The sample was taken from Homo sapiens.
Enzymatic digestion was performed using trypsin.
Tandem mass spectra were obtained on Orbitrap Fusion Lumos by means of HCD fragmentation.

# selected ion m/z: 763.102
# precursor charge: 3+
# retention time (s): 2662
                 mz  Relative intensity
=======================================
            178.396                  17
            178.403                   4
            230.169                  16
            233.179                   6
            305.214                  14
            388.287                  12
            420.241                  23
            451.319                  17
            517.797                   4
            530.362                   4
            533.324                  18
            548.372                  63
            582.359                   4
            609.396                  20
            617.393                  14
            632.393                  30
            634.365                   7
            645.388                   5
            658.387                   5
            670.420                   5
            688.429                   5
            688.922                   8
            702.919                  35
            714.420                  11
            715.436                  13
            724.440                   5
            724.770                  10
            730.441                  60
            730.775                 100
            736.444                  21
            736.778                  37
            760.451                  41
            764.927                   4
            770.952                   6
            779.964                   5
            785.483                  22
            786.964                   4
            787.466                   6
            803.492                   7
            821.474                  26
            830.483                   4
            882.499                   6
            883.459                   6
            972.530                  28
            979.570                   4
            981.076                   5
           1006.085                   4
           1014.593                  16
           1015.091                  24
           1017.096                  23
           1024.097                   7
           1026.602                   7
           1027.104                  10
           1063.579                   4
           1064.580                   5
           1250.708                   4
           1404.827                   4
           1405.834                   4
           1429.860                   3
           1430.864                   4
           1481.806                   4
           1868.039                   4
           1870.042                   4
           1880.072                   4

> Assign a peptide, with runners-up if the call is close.
[TMTpro]-DLVQPDK[TMTpro]PAS[Phospho]PK[TMTpro]
Estimated confidence: 0.99

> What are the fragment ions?
305.214 cleaved tag
420.241 b(1)
451.319 y(1)
530.362 y(2)-H2O
533.324 b(2)
548.372 y(2)
609.396 y(6)-H3PO4 2+
617.393 y(3)-H3PO4
632.393 b(3)
645.388 PDK[TMTpro] internal
658.387 y(6) 2+
688.429 y(4)-H3PO4
702.919 b(7) 2+
715.436 y(8)-H3PO4 2+
730.441 p-H3PO4 3+
730.775 p-H3PO4 3+ 13C
760.451 b(4)
785.483 y(5)-H3PO4
786.964 b(9) 2+
787.466 b(9) 2+ 13C
821.474 b(10)-H3PO4 2+
883.459 y(5)
972.530 b(6)
1404.827 b(7)
1405.834 b(7) 13C
1429.860 y(8)-H3PO4
1430.864 y(8)-H3PO4 13C
1868.039 y(11)

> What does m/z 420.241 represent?
For m/z 420.241, the assignment is b(1): the first residue (D), charge 1+.

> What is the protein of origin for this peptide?
Zinc finger CCCH domain-containing protein 14 (ZC3H14, Q6PJT7), residues 506 to 517.